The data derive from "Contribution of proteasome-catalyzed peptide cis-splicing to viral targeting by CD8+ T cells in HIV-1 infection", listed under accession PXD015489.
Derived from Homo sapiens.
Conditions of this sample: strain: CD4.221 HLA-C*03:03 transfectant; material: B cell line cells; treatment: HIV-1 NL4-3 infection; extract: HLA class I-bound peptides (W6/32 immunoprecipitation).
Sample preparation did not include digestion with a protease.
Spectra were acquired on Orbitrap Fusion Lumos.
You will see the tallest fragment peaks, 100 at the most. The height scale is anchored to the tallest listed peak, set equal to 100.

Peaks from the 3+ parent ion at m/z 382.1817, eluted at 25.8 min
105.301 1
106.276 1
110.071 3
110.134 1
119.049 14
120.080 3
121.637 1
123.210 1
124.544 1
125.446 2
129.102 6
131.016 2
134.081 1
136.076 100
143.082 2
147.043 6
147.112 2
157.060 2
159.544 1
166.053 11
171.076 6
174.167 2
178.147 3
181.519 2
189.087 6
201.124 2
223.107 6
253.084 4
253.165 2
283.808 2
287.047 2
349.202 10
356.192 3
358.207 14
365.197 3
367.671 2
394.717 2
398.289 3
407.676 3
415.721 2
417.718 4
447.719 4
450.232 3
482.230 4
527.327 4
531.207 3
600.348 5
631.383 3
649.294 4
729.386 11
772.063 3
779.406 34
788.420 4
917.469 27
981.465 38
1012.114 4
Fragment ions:
166.053,y1 +M[Oxidation]
253.084,y2 +S
779.406,y6
447.719,y7^2 +D
981.465,y8 +S
189.087,y2-CH4SO
649.294,y5-NH3
415.721,y7-CH4SO^2
917.469,y8-CH4SO
482.230,y8-H2O^2
223.107,a2
398.289,internal LRK
527.327,internal LRKE
136.076,Y immonium
Peptide matches:
1. YSDLRKESM[Oxidation], firm, 98%
PTMs: oxidation on M9; Chemical formula: C47H77N13O18S; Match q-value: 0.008; From protein: DNA replication licensing factor MCM2 (MCM2, P49736); Location: 747-755; Taxon: Homo sapiens; Measured neutral mass: 1143.523 Da; Order not shown by the fragments: L4-E7